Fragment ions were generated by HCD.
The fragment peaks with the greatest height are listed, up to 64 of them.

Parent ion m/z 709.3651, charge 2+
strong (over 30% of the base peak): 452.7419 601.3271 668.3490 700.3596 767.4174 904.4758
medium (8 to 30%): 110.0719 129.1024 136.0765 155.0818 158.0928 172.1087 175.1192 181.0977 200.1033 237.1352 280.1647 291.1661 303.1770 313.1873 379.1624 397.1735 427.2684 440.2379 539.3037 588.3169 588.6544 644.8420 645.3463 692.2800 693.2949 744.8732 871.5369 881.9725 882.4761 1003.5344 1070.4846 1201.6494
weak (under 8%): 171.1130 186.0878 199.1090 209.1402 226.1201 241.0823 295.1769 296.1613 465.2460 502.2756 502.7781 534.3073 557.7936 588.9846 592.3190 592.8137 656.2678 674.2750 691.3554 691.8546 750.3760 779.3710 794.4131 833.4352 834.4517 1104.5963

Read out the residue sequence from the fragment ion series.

The neutral mass is 1416.716 Da for the 2+ precursor at m/z 709.3651.

y series | from C-terminus | start H2O + H+ (19.018):
y1 175.1192: +156.1014 = R
y2 303.1770: +128.0578 = Q
y3 440.2379: +137.0609 = H
y4 539.3037: +99.0658 = V
y5 668.3490: +129.0453 = E
y6 767.4174: +99.0684 = V
y7 904.4758: +137.0584 = H
y9 1104.5963: +200.1205 = tentatively L/I + S, or T + V, order unknown
y10 1201.6494: +97.0531 = P
Interval from the last y ion to the full peptide (MH+): 216.07 = tentatively D + T, or E + S, order unknown

The steps fix <gap 216.07>P<gap 200.1205>HVEVHQR, where a mass stands for residues that they leave open.

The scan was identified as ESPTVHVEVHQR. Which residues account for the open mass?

The gap of 216.07 is ES, calculated 216.075.
The gap of 200.1205 is TV, calculated 200.116.
The peptide's calculated mass is 1416.711 Da.

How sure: 99%
Fragment matches: 110.0719 Imm-H; 158.0928 y(1)-NH3; 171.1130 internal-PT-CO; 175.1192 y(1); 181.0977 internal-PT-H2O; 199.1090 internal-PT; 209.1402 internal-VH-CO; 237.1352 internal-VH; 303.1770 y(2); 397.1735 b(4)-H2O; 440.2379 y(3); 452.7419 y(7)^2; 465.2460 internal-VHVE; 502.2756 y(8)^2; 502.7781 y(8)^2 iso1; 534.3073 internal-PTVHV; 539.3037 y(4); 592.3190 y(10)-H2O^2; 592.8137 y(10)-NH3^2; 601.3271 y(10)^2; 644.8420 y(11)^2; 645.3463 y(11)^2 iso1; 668.3490 y(5); 700.3596 prec-H2O^2; 750.3760 b(7); 767.4174 y(6); 904.4758 y(7); 1104.5963 y(9); 1201.6494 y(10)